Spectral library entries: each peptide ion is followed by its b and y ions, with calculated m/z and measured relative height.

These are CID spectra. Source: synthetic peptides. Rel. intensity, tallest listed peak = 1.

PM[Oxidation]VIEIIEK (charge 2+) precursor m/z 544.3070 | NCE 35
245.095	0.365 "b2"
276.155	0.082 "y2"
316.187	0.035 "y5++"
344.164	0.188 "b3"
389.239	0.106 "y3"
457.248	0.141 "b4"
495.781	0.047 "y8++"
502.324	0.200 "y4"
586.291	0.129 "b5"
631.366	0.224 "y5"
699.375	0.212 "b6"
744.450	0.494 "y6"
812.459	0.118 "b7"
843.519	1.000 "y7"
941.501	0.094 "b8"
990.554	0.165 "y8"

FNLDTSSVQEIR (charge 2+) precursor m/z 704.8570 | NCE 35
262.119	0.440 "b2"
288.203	0.190 "y2"
375.203	0.200 "b3"
417.246	0.290 "y3"
460.246	0.020 "y8++"
490.230	0.280 "b4"
545.304	0.790 "y4"
574.301	0.300 "y10++"
591.277	0.260 "b5"
631.323	0.060 "y11++"
644.373	0.310 "y5"
678.309	0.270 "b6"
731.405	0.690 "y6"
765.341	0.080 "b7"
818.437	0.910 "y7"
864.410	0.190 "b8"
919.484	0.860 "y8"
992.468	0.110 "b9"
1034.511	1.000 "y9"
1121.511	0.120 "b10"
1147.595	0.640 "y10"
1234.595	0.180 "b11"
1261.638	0.010 "y11"

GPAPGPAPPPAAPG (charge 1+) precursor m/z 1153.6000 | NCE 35
412.219	0.010 "y5"
509.272	0.090 "y6"
548.283	0.040 "b7"
606.325	0.840 "y7"
645.336	0.040 "b8"
742.388	0.020 "b9"
774.414	0.040 "y9"
831.436	0.020 "y10"
910.478	0.250 "b11"
928.489	1.000 "y11"
981.515	0.950 "b12"
999.526	0.140 "y12"
1078.568	0.030 "b13"

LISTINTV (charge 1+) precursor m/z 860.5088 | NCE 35
314.207	0.031 "b3"
333.177	0.052 "y3"
415.255	0.417 "b4"
446.261	0.083 "y4"
528.339	0.875 "b5"
547.309	0.146 "y5"
634.341	0.438 "y6"
642.382	0.521 "b6"
743.430	1.000 "b7"
747.425	0.010 "y7"

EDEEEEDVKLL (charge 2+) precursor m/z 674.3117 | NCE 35
245.077	0.220 "b2"
358.713	0.010 "y6++"
373.281	0.570 "y3"
374.119	0.130 "b3"
472.349	0.150 "y4"
487.756	0.060 "y8++"
503.162	0.050 "b4"
552.222	0.200 "b9++"
587.376	0.240 "y5"
608.764	1.000 "b10++"
609.790	0.400 "y10++"
632.205	0.110 "b5"
716.419	0.170 "y6"
761.247	0.070 "b6"
845.461	0.150 "y7"
876.274	0.120 "b7"
974.504	0.100 "y8"
975.343	0.660 "b8"
1103.438	0.430 "b9"
1216.522	0.120 "b10"
1218.574	0.010 "y10"